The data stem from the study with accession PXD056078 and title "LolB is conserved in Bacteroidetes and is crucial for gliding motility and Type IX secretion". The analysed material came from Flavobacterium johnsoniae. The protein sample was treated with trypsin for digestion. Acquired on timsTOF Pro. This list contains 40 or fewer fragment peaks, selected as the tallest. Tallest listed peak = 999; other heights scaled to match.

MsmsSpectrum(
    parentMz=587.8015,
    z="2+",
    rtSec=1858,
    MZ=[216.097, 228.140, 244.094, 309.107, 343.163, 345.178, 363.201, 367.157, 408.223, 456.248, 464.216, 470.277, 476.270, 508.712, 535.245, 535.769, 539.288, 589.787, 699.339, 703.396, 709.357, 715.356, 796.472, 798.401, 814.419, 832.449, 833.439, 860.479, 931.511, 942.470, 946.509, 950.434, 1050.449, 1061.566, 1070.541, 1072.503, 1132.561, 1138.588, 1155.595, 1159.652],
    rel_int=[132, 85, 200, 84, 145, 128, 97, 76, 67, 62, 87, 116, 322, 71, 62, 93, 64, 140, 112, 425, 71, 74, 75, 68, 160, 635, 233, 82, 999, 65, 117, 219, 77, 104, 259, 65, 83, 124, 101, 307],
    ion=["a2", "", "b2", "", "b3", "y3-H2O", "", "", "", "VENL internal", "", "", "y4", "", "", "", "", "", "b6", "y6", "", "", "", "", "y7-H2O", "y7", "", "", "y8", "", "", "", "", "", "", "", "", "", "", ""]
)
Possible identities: {"NEVENLIESK": "fairly high"}
Bond coverage: 4 of 9 | Residues the ladder does not order: N1-E2, N5-L6, I7-K10